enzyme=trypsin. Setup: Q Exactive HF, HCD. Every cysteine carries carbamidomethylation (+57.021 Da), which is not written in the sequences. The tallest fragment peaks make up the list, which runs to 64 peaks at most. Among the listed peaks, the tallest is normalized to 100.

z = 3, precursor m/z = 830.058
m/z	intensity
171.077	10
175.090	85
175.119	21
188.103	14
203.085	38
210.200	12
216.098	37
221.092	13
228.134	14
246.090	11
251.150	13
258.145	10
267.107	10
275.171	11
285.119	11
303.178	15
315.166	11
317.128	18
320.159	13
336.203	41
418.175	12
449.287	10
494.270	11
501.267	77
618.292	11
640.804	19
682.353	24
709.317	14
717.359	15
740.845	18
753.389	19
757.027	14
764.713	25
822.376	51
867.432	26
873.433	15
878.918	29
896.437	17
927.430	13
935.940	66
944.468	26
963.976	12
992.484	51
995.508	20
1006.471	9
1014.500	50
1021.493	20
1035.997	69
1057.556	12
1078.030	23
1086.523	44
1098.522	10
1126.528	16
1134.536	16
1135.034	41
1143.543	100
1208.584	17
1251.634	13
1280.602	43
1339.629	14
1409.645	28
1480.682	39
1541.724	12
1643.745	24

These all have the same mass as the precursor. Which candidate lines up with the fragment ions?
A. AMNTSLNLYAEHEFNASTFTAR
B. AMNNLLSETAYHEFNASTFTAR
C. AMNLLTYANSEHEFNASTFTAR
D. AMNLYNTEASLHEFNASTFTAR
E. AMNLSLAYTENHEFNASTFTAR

A, peptide AMNTSLNLYAEHEFNASTFTAR. Series b and y, matched ions: 23 for A, 13 for B, 15 for C, 13 for D and 13 for E.

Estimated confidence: 0.99
Fragment matches: 175.090 = a2 | 175.119 = y1 | 188.103 = internal-NT-CO | 203.085 = b2 | 216.098 = internal-NT | 228.134 = internal-LN | 246.090 = internal-MN | 267.107 = internal-EH | 315.166 = internal-SLN | 317.128 = b3 | 320.159 = internal-FTA | 418.175 = b4 | 494.270 = y4 | 618.292 = b6 | 640.804 = y11²⁺ | 682.353 = y6 | 740.845 = y13²⁺ | 753.389 = y7 | 822.376 = y14²⁺ | 867.432 = y8 | 878.918 = y15²⁺ | 927.430 = y16-NH3²⁺ | 935.940 = y16²⁺ | 992.484 = y17²⁺ | 1014.500 = y9 | 1035.997 = y18²⁺ | 1086.523 = y19²⁺ | 1134.536 = y20-H2O²⁺ | 1135.034 = y20-NH3²⁺ | 1143.543 = y10 | 1280.602 = y11 | 1409.645 = y12 | 1480.682 = y13 | 1643.745 = y14
Looks chimeric with: VVHIDASEQFLGHLAGVTDPEQK/3 at m/z 830.76, with 275.171 = y2 | 336.203 = b3 | 449.287 = b4 | 501.267 = y4 | 873.433 = y8 | 944.468 = y9 | 1057.556 = y10 | 1251.634 = y12